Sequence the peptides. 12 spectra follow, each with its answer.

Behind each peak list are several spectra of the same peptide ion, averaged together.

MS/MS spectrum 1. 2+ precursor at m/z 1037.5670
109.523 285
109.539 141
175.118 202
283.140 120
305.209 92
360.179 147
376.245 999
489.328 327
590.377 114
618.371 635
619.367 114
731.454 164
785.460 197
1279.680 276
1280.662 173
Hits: {"[iTRAQ8plex]-AIELPNAM[Oxidation]ENAGAALIR": "strong"}
Modified residues: an iTRAQ 8-plex tag on the N-terminus and oxidation on M8 | Elemental formula: C82[13C]7H152N25[15N]O28S | Source protein: Chaperonin 60 subunit alpha 1, chloroplastic (CPN60A1, P21238) | Species: Arabidopsis thaliana
Fragment assignments:
- y1 +R, 175.118
- y8, 785.460
- b1 +[iTRAQ8plex]-A, 376.245
- b2 +I, 489.328
- b3 +E, 618.371
- b4 +L, 731.454
- y13-CH4SO, 1279.680
- a3, 590.377
- PNA internal, 283.140
- tag ion, 305.209
- b3 iso1, 619.367
- y13-CH4SO iso1, 1280.662

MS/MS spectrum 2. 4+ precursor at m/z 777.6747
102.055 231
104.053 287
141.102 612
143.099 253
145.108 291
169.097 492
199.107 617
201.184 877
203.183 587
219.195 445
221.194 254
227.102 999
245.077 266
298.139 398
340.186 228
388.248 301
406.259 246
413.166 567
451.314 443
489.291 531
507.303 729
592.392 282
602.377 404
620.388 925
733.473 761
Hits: {"[iTRAQ8plex]-TTILPAEDEMPEIMDSFK[iTRAQ8plex]K[iTRAQ8plex]": "strong"}
Modified residues: an iTRAQ 8-plex tag on the N-terminus, an iTRAQ 8-plex tag on K18 and an iTRAQ 8-plex tag on K19 | Elemental formula: C117[13C]21H227N30[15N]3O42S2 | Source protein: Glutamate--glyoxylate aminotransferase 1 (GGAT1, Q9LR30) | Species: Arabidopsis thaliana
Fragment assignments:
- y1 +K[iTRAQ8plex], 451.314
- b1 +[iTRAQ8plex]-T, 406.259
- b2 +T, 507.303
- b3 +I, 620.388
- b4 +L, 733.473
- b2-H2O, 489.291
- b3-H2O, 602.377
- a3, 592.392
- PAE internal, 298.139
- PEI internal, 340.186
- PAED internal, 413.166
- imm E, 102.055
- imm M, 104.053

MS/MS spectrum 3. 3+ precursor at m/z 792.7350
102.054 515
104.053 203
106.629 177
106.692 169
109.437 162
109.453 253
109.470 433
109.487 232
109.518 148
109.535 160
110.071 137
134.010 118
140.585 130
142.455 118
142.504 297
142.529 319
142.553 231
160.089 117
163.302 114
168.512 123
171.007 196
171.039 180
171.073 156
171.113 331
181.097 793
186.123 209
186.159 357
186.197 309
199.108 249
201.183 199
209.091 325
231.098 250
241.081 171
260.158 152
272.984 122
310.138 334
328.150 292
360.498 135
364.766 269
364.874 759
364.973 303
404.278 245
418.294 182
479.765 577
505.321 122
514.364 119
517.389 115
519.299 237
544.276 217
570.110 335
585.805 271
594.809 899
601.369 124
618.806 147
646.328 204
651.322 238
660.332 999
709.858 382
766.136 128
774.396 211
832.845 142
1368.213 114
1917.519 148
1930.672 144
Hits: {"[iTRAQ8plex]-VDRPADETMVEEPTEIIGA": "very strong"}
Modified residues: an iTRAQ 8-plex tag on the N-terminus | Elemental formula: C94[13C]7H166N25[15N]O37S | Source protein: Small ribosomal subunit protein eS1y (RPS3AB, Q42262) | Species: Arabidopsis thaliana
Fragment assignments:
- y3 +IGA, 260.158
- b1 +[iTRAQ8plex]-V, 404.278
- b2 +D, 519.299
- b6 2+, 479.765
- b7 2+ +E, 544.276
- b8 2+ +T, 594.809
- b9 2+ +M, 660.332
- b10 2+ +V, 709.858
- b11 2+ +E, 774.396
- b8-H2O 2+, 585.805
- b9-H2O 2+, 651.322
- EPT-H2O internal, 310.138
- EPT internal, 328.150
- imm E, 102.054
- imm M, 104.053

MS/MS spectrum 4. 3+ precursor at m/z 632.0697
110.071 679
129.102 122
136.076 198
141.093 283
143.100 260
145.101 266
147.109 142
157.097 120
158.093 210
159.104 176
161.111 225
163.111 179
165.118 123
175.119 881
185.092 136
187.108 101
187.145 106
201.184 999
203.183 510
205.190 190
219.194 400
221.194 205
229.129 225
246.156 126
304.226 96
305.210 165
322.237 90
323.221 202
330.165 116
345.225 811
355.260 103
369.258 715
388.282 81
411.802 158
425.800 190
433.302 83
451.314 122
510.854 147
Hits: {"[iTRAQ8plex]-K[iTRAQ8plex]LLGVTTLDVAR": "very strong"}
Modified residues: an iTRAQ 8-plex tag on the N-terminus and an iTRAQ 8-plex tag on K1 | Elemental formula: C71[13C]14H152N22[15N]2O23 | Source protein: Malate dehydrogenase 2, peroxisomal (PMDH2, Q9ZP05) | Species: Arabidopsis thaliana
Fragment assignments:
- y1 +R, 175.119
- y2 +A, 246.156
- y3 +V, 345.225
- b1 2+ +[iTRAQ8plex]-K[iTRAQ8plex], 369.258
- b2 2+ +L, 425.800
- b4 2+ +LG, 510.854
- y1-NH3, 158.093
- y2-NH3, 229.129
- TLD internal, 330.165
- tag ion, 305.210

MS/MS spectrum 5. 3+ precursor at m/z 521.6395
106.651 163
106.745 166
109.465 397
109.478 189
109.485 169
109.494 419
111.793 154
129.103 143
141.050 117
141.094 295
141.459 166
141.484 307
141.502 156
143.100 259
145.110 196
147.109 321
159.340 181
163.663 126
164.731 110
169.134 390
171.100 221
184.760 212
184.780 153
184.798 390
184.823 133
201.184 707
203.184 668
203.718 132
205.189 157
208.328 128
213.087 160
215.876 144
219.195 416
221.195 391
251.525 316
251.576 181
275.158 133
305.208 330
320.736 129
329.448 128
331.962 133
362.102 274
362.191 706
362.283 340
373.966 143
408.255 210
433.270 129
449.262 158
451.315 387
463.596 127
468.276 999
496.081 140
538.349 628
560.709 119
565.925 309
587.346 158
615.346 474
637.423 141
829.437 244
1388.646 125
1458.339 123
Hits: {"[iTRAQ8plex]-YFVDPVSK[iTRAQ8plex]": "very strong"}
Modified residues: an iTRAQ 8-plex tag on the N-terminus and an iTRAQ 8-plex tag on K8 | Elemental formula: C60[13C]14H115N15[15N]2O19 | Source protein: Magnesium-chelatase subunit ChlH, chloroplastic (CHLH, Q9FNB0) | Species: Arabidopsis thaliana
Fragment assignments:
- y1 +K[iTRAQ8plex], 451.315
- y2 +S, 538.349
- y3 +V, 637.423
- b1 +[iTRAQ8plex]-Y, 468.276
- b2 +F, 615.346
- b4 +VD, 829.437
- a2, 587.346
- tag ion, 305.208

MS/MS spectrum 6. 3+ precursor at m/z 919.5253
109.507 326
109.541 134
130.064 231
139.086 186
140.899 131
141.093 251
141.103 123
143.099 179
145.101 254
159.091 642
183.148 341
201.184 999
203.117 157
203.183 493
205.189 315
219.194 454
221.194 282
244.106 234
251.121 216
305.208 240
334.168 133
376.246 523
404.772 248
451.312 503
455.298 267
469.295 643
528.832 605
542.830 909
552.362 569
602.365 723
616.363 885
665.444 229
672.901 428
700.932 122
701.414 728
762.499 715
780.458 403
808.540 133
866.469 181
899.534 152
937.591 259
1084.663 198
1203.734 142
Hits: {"[iTRAQ8plex]-AK[iTRAQ8plex]EFFLGWFMEPLTK[iTRAQ8plex]": "very strong"}
Modified residues: an iTRAQ 8-plex tag on the N-terminus, an iTRAQ 8-plex tag on K2 and an iTRAQ 8-plex tag on K15 | Elemental formula: C112[13C]21H202N27[15N]3O30S | Source protein: Myrosinase 2 (TGG2, Q9C5C2) | Species: Arabidopsis thaliana
Fragment assignments:
- y1 +K[iTRAQ8plex], 451.312
- y2 +T, 552.362
- y3 +L, 665.444
- y4 +P, 762.499
- b1 +[iTRAQ8plex]-A, 376.246
- b2 +K[iTRAQ8plex], 808.540
- b2 2+, 404.772
- b3 +E, 937.591
- b3 2+, 469.295
- b4 +F, 1084.663
- b4 2+, 542.830
- b5 2+ +F, 616.363
- b6 2+ +L, 672.901
- b7 2+ +G, 701.414
- GW internal, 244.106
- imm W, 159.091
- tag ion, 305.208

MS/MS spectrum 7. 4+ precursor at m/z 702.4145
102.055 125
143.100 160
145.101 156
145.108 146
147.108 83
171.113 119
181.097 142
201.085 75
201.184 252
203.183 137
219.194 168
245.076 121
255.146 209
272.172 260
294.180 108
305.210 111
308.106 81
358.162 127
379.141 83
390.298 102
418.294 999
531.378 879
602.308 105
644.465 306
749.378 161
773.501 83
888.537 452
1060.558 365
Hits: {"[iTRAQ8plex]-LLIEDLAELK[iTRAQ8plex]PTIFC[Carbamidomethyl]AVPR": "very strong"}
Modified residues: an iTRAQ 8-plex tag on the N-terminus, an iTRAQ 8-plex tag on K10 and carbamidomethylation on C15 | Elemental formula: C115[13C]14H216N30[15N]2O34S | Source protein: Long chain acyl-CoA synthetase 4 (LACS4, Q9T0A0) | Species: Arabidopsis thaliana
Fragment assignments:
- y2 +PR, 272.172
- y5 +C[Carbamidomethyl]AV, 602.308
- y6 +F, 749.378
- y9 +PTI, 1060.558
- b1 +[iTRAQ8plex]-L, 418.294
- b2 +L, 531.378
- b3 +I, 644.465
- b4 +E, 773.501
- b5 +D, 888.537
- y2-NH3, 255.146
- a1, 390.298
- AV internal, 171.113
- AE internal, 201.085
- ED internal, 245.076
- FC[Carbamidomethyl] internal, 308.106
- IED internal, 358.162
- FC[Carbamidomethyl]A internal, 379.141
- imm E, 102.055
- tag ion, 305.210

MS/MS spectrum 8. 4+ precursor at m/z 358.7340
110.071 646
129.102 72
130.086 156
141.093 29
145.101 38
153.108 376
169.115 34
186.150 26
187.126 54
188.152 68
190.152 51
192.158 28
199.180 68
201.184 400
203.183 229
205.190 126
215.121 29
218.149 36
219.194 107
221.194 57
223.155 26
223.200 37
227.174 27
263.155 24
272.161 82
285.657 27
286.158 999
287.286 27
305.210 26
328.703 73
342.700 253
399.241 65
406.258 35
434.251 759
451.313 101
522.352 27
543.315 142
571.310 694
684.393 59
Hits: {"[iTRAQ8plex]-EHILLAK[iTRAQ8plex]": "very strong"}
Modified residues: an iTRAQ 8-plex tag on the N-terminus and an iTRAQ 8-plex tag on K7 | Elemental formula: C52[13C]14H114N16[15N]2O16 | Source protein: Elongation factor Tu, chloroplastic (TUFA, P17745) | Species: Arabidopsis thaliana
Fragment assignments:
- y1 +K[iTRAQ8plex], 451.313
- y2 +A, 522.352
- b1 +[iTRAQ8plex]-E, 434.251
- b2 +H, 571.310
- b2 2+, 286.158
- b3 +I, 684.393
- b3 2+, 342.700
- b4 2+ +L, 399.241
- a1, 406.258
- a2, 543.315
- IL-CO internal, 199.180
- IL internal, 227.174
- imm H, 110.071
- tag ion, 305.210

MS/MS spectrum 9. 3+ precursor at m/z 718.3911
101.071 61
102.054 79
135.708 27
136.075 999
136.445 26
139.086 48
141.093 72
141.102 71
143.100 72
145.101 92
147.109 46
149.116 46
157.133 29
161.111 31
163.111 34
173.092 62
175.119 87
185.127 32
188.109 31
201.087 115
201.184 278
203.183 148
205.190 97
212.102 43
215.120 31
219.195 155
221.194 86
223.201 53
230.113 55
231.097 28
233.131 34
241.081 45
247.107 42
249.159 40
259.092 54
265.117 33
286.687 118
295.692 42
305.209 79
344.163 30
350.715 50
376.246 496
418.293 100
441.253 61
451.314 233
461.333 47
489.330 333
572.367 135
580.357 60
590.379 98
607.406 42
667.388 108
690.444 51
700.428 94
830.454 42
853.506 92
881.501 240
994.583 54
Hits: {"[iTRAQ8plex]-AITQYLAEEYSEK[iTRAQ8plex]": "very strong"}
Modified residues: an iTRAQ 8-plex tag on the N-terminus and an iTRAQ 8-plex tag on K13 | Elemental formula: C83[13C]14H153N21[15N]2O31 | Source protein: Glutathione S-transferase F8, chloroplastic (GSTF8, Q96266) | Species: Arabidopsis thaliana
Fragment assignments:
- y1 +K[iTRAQ8plex], 451.314
- y2 +E, 580.357
- y3 +S, 667.388
- y4 +Y, 830.454
- b1 +[iTRAQ8plex]-A, 376.246
- b2 +I, 489.330
- b3 +T, 590.379
- b5 +QY, 881.501
- b6 +L, 994.583
- b3-H2O, 572.367
- b4-H2O, 700.428
- a2, 461.333
- a5, 853.506
- LA-CO internal, 157.133
- AE-CO internal, 173.092
- LA internal, 185.127
- AE internal, 201.087
- TQ-H2O internal, 212.102
- TQ internal, 230.113
- EE-CO internal, 231.097
- EE-H2O internal, 241.081
- EE internal, 259.092
- imm Q, 101.071
- imm E, 102.054
- imm Y, 136.075
- tag ion, 305.209

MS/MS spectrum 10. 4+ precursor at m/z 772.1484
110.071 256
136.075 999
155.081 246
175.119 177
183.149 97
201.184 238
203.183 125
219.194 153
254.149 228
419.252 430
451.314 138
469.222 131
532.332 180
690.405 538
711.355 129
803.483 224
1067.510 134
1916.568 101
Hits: {"[iTRAQ8plex]-NLTGIYNFTNPGVVSHNEILEMYR": "strong"}
Modified residues: an iTRAQ 8-plex tag on the N-terminus | Elemental formula: C131[13C]7H213N36[15N]O41S | Source protein: Bifunctional dTDP-4-dehydrorhamnose 3,5-epimerase/dTDP-4-dehydrorhamnose reductase (NRS/ER, Q9LQ04) | Species: Arabidopsis thaliana
Fragment assignments:
- y1 +R, 175.119
- y3 +MY, 469.222
- y5 +LE, 711.355
- y8 +NEI, 1067.510
- b1 +[iTRAQ8plex]-N, 419.252
- b2 +L, 532.332
- b4 +TG, 690.405
- b5 +I, 803.483
- PG internal, 155.081
- PGV internal, 254.149
- imm H, 110.071
- imm Y, 136.075

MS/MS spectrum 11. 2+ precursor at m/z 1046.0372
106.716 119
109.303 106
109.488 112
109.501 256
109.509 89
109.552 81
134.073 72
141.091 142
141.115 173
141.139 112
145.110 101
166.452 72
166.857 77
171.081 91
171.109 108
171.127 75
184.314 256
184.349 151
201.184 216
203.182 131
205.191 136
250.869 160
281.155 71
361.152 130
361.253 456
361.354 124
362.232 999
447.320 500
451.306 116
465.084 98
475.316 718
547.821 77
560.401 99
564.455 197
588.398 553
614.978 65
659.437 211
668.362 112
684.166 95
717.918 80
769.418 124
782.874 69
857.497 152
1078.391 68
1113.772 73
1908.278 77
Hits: {"[iTRAQ8plex]-GILAM[Oxidation]DESNATC[Carbamidomethyl]GK[iTRAQ8plex]": "very strong"}
Modified residues: an iTRAQ 8-plex tag on the N-terminus, oxidation on M5, carbamidomethylation on C12 and an iTRAQ 8-plex tag on K14 | Elemental formula: C72[13C]14H147N23[15N]2O30S2 | Source protein: Fructose-bisphosphate aldolase 2, chloroplastic (FBA2, Q944G9) | Species: Arabidopsis thaliana
Fragment assignments:
- y3 +C[Carbamidomethyl]GK[iTRAQ8plex], 668.362
- y4 +T, 769.418
- b1 +[iTRAQ8plex]-G, 362.232
- b2 +I, 475.316
- b3 +L, 588.398
- b4 +A, 659.437
- b6-CH4SO, 857.497
- a2, 447.320
- a3, 560.401

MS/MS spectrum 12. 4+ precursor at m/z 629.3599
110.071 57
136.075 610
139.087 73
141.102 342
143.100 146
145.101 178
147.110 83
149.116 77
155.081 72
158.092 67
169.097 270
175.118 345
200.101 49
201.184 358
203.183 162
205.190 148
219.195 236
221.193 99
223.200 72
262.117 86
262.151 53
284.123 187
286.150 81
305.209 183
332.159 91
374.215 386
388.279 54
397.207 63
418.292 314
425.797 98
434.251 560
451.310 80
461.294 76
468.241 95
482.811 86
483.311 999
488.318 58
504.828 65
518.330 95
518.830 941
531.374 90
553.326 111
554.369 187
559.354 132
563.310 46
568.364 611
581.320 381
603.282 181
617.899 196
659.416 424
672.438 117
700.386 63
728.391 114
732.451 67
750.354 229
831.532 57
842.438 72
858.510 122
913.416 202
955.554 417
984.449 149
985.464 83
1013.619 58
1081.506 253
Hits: {"[iTRAQ8plex]-EFFNQ[Deamidated]GVK[iTRAQ8plex]PGELAIISR": "strong", "[iTRAQ8plex]-EFFN[Deamidated]QGVK[iTRAQ8plex]PGELAIISR": "very weak"}
Localization is not certain.
Modified residues: an iTRAQ 8-plex tag on the N-terminus, deamidation on Q5 and an iTRAQ 8-plex tag on K8 | Elemental formula: C101[13C]14H184N28[15N]2O32 | Source protein: Monodehydroascorbate reductase 2 (MDAR2, Q93WJ8) | Species: Arabidopsis thaliana
Fragment assignments, taking the likeliest candidate:
- y1 +R, 175.118
- y2 +S, 262.151
- y4 +II, 488.318
- y5 +A, 559.354
- y6 +L, 672.438
- y8 +GE, 858.510
- y9 +P, 955.554
- b1 +[iTRAQ8plex]-E, 434.251
- b2 +F, 581.320
- b3 +F, 728.391
- b4 +N, 842.438
- y1-NH3, 158.092
- b2-H2O, 563.310
- a2, 553.326
- PGE internal, 284.123
- PGEL internal, 397.207
- PGELA internal, 468.241
- tag ion, 305.209

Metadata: organism=Arabidopsis thaliana. Fragmented using HCD.